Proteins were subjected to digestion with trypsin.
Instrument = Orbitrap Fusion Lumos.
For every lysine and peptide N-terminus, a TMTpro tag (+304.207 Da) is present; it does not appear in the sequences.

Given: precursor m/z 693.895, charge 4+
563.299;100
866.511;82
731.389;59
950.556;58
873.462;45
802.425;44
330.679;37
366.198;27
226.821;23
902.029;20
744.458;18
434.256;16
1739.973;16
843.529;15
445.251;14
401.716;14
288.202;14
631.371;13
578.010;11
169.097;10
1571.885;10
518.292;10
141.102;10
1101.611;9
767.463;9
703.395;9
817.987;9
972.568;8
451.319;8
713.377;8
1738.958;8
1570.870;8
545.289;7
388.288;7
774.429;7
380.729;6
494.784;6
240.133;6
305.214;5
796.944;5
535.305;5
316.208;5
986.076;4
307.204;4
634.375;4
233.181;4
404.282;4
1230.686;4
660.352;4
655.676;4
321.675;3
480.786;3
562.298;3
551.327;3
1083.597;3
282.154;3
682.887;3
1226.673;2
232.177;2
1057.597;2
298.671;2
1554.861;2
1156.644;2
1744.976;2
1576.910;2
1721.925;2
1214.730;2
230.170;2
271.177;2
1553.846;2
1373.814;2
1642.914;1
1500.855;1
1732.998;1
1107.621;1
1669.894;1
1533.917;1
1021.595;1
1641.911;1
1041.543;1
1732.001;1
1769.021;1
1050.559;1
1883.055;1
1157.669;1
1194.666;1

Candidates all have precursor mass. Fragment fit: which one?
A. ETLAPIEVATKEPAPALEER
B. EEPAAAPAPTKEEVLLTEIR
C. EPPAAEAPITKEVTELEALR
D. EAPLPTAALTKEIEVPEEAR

Result: B, EEPAAAPAPTKEEVLLTEIR. Matched b and y ions per candidate: 3 for A, 24 for B, 3 for C and 2 for D.

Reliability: near certain
Labelled peaks:
141.102,internal PA-CO
169.097,internal PA
240.133,internal PAA
271.177,y2-NH3+
288.202,y2+
305.214,intact tag
434.256,b1+
518.292,y4+
535.305,a2+
545.289,b2-H2O+
563.299,b2+
578.010,y12+++
631.371,y5+
660.352,b3+
703.395,a4+
713.377,b4-H2O+
731.389,b4+
744.458,y6+
767.463,y10++
774.429,a5+
802.425,b5+
817.987,y11++
843.529,y7+
866.511,y12++
873.462,b6+
902.029,y13++
950.556,y14++
972.568,y8+
986.076,y15++
1021.595,y16++
1041.543,b8+
1083.597,y9-H2O+
1101.611,y9+
1533.917,y10+
1732.001,y12+
1732.998,y12+ iso1